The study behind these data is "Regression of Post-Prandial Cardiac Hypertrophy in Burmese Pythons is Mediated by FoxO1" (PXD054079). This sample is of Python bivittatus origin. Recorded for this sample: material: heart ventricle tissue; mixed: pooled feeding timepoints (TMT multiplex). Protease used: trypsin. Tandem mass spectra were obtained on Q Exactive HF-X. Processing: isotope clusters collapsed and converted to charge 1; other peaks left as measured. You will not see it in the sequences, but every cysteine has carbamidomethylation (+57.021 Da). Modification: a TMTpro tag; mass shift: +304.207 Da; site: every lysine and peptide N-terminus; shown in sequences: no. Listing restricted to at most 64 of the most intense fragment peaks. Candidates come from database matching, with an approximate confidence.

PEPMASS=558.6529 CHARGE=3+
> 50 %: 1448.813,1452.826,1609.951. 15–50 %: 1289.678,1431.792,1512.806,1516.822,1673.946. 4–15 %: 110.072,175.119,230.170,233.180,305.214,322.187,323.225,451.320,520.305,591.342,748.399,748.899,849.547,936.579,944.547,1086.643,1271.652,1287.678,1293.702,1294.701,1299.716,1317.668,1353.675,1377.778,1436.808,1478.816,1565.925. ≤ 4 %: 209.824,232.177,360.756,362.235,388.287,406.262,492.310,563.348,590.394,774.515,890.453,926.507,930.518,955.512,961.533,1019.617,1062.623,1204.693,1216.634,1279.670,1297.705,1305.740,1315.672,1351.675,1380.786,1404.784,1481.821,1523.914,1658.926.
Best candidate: TNAM[+15.9949]SEIKR
Chance of being right: 0.90
Elemental formula: C58[13C]14H126N16[15N]4O22S
Monoisotopic mass: 1672.9427 Da
Bond coverage: 7 of 8
Protein match: Drebrin-like protein isoform X1 (DBNL, A0A9F2NNX8)
Residues: 113-121
Species: Python bivittatus
Residues the ladder does not order: I7-K8
Fragment annotation:
175.119 → y1
305.214 → tag ion
360.756 → y3 2+
406.262 → b1
492.310 → a2
520.305 → b2
563.348 → a3
590.394 → y2-NH3
591.342 → b3
849.547 → y4
890.453 → b6-CH4SO
936.579 → y5
1019.617 → y6-CH4SO
1204.693 → y8-CH4SO
1481.821 → b8-H2O
1673.946 → p